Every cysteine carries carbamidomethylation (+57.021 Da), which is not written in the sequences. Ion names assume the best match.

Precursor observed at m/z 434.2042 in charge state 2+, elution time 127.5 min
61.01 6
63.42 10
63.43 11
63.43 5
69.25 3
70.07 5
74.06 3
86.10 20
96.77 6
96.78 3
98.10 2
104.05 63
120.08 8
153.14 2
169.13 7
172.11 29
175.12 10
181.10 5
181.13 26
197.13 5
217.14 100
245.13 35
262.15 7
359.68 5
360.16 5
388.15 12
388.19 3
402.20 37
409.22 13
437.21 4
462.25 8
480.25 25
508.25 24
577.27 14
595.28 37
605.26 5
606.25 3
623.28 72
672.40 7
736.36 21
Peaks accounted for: none made
First choice: unassigned

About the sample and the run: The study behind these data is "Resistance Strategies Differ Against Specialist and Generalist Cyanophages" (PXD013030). Conditions of this sample: organism: Synechococcus; treatment: cyanophage infection. Cleavage enzyme: trypsin. Data were collected with HCD fragmentation on Q Exactive.